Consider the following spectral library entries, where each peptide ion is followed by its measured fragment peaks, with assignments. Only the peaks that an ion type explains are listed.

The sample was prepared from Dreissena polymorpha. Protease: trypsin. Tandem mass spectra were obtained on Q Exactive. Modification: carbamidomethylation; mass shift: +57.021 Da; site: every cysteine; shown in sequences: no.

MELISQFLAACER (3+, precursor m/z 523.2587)
MZ 120.081 INT 80 imm F, MZ 133.043 INT 4 imm C(cam), MZ 158.092 INT 3 y1-NH3, MZ 175.119 INT 21 y1, MZ 201.123 INT 4 IS internal, MZ 216.098 INT 8 SQ internal
MZ 232.075 INT 3 AC internal, MZ 233.096 INT 8 a2, MZ 233.164 INT 5 FL-CO internal, MZ 243.134 INT 4 EL internal, MZ 261.090 INT 31 b2, MZ 261.159 INT 3 FL internal
MZ 287.135 INT 4 y2-NH3, MZ 290.079 INT 5 CE internal, MZ 303.112 INT 3 AAC internal, MZ 304.161 INT 4 y2, MZ 363.169 INT 5 SQF internal, MZ 374.174 INT 35 b3
MZ 447.166 INT 9 y3-NH3, MZ 459.263 INT 4 a4, MZ 464.191 INT 17 y3, MZ 487.259 INT 7 b4, MZ 535.229 INT 40 y4, MZ 606.266 INT 100 y5
MZ 684.334 INT 3 b6-H2O, MZ 702.344 INT 6 b6, MZ 719.349 INT 30 y6, MZ 849.417 INT 5 b7, MZ 866.418 INT 11 y7, MZ 1081.509 INT 4 y9
Assignment confidence: 99%

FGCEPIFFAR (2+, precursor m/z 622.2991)
MZ 86.097 INT 56 imm L/I, MZ 102.055 INT 11 imm E, MZ 120.081 INT 71 imm F, MZ 133.043 INT 29 imm C(cam), MZ 175.119 INT 21 y1, MZ 177.102 INT 8 a2
MZ 183.149 INT 9 PI-CO internal, MZ 205.098 INT 11 b2, MZ 211.142 INT 8 PI internal, MZ 246.155 INT 6 y2, MZ 262.085 INT 7 CE-CO internal, MZ 290.080 INT 10 CE internal
MZ 337.131 INT 5 a3, MZ 365.127 INT 19 b3, MZ 375.717 INT 6 y6^2+, MZ 393.225 INT 7 y3, MZ 540.293 INT 20 y4, MZ 653.381 INT 10 y5
MZ 750.429 INT 100 y6, MZ 879.470 INT 16 y7, MZ 1039.505 INT 9 y8, MZ 1096.524 INT 15 y9
Assignment confidence: 99%

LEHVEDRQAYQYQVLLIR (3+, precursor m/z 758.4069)
MZ 175.119 INT 49 y1, MZ 209.140 INT 25 HV-CO internal, MZ 215.139 INT 34 a2, MZ 237.134 INT 20 HV internal, MZ 267.108 INT 18 EH internal, MZ 288.202 INT 12 y2
MZ 380.193 INT 56 b3, MZ 401.286 INT 15 y3, MZ 514.371 INT 26 y4, MZ 539.767 INT 13 b9^2+, MZ 613.439 INT 33 y5, MZ 621.293 INT 13 b10^2+
MZ 677.697 INT 41 y16^3+, MZ 685.328 INT 16 b11^2+, MZ 741.499 INT 34 y6, MZ 775.950 INT 25 y12^2+, MZ 833.457 INT 28 y13^2+, MZ 889.464 INT 21 y14-NH3^2+
MZ 897.978 INT 85 y14^2+, MZ 904.567 INT 49 y7, MZ 947.511 INT 100 y15^2+, MZ 1016.045 INT 38 y16^2+, MZ 1016.544 INT 54 y16^2+ isotope, MZ 1032.624 INT 25 y8
MZ 1195.682 INT 15 y9
Assignment confidence: 99%

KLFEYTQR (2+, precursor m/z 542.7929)
MZ 84.045 INT 1 imm E-H2O, MZ 84.081 INT 100 imm K-NH3, MZ 86.097 INT 14 imm L/I, MZ 101.072 INT 2 imm Q, MZ 101.108 INT 10 a1, MZ 120.081 INT 7 imm F
MZ 136.076 INT 16 imm Y, MZ 175.119 INT 16 y1, MZ 214.190 INT 4 a2, MZ 224.176 INT 8 b2-H2O, MZ 225.159 INT 5 b2-NH3, MZ 242.187 INT 8 b2
MZ 261.160 INT 2 LF internal, MZ 277.118 INT 5 FE internal, MZ 286.150 INT 2 y2-NH3, MZ 303.177 INT 2 y2, MZ 387.197 INT 5 y3-NH3, MZ 404.221 INT 6 y3
MZ 567.288 INT 25 y4, MZ 678.319 INT 2 y5-H2O, MZ 696.330 INT 27 y5, MZ 826.375 INT 2 y6-NH3, MZ 843.400 INT 92 y6, MZ 956.484 INT 41 y7
Assignment confidence: 99%

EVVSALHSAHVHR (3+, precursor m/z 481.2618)
MZ 110.072 INT 100 imm H, MZ 112.087 INT 8 imm R-NH3, MZ 158.092 INT 7 y1-NH3, MZ 175.119 INT 56 y1, MZ 201.123 INT 54 a2, MZ 211.107 INT 6 b2-H2O
MZ 229.119 INT 8 b2, MZ 312.176 INT 19 y2, MZ 413.212 INT 14 y7-H2O^2+, MZ 422.220 INT 19 y7^2+, MZ 478.763 INT 6 y8^2+, MZ 514.281 INT 6 y9^2+
MZ 548.305 INT 6 y4, MZ 557.799 INT 25 y10^2+, MZ 607.332 INT 6 y11^2+, MZ 619.346 INT 20 y5, MZ 706.371 INT 36 y6, MZ 843.430 INT 24 y7
Assignment confidence: 99%